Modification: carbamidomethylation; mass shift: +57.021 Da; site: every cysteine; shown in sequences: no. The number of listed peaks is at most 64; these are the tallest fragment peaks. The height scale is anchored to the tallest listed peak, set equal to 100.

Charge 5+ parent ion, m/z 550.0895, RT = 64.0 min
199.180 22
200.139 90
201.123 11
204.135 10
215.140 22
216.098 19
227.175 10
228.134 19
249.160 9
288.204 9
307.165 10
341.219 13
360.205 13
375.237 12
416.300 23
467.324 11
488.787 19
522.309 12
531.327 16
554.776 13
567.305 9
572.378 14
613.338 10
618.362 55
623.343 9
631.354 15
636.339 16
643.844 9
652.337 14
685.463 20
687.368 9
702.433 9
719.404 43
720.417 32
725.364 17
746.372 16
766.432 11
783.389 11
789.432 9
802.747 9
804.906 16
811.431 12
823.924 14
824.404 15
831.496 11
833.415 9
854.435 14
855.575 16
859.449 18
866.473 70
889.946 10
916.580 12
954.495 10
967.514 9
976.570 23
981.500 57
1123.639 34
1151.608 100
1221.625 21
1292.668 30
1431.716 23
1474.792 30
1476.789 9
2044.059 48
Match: VDEVQGKNLLTNFHGLDFTSDKLR
Match confidence: probable, 90%
Mods: none
Formula: C121H192N34O39
Calculated mass: 2745.4086 Da
Precursor mass error: +0.9 ppm
Backbone bonds with an ion: 8 of 23
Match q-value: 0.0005
Protein's organism: Candida albicans
Explained peaks: 200.139 is y3-NH3^2, 288.204 is y2, 341.219 is int. NLL, 360.205 is y6^2, 416.300 is y3, 531.327 is y4, 567.305 is y10-H2O^2, 618.362 is y5, 719.404 is y6, 866.473 is y7, 981.500 is y8, 1151.608 is y10

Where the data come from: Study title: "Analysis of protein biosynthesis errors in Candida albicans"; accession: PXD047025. Source organism: Candida albicans. Sample details: strain: T0; genotype: wild type; material: cells; medium: YPD; time: exponential phase (OD 1.0-1.5). The proteins underwent trypsin digestion. The mass spectrometer was Q Exactive.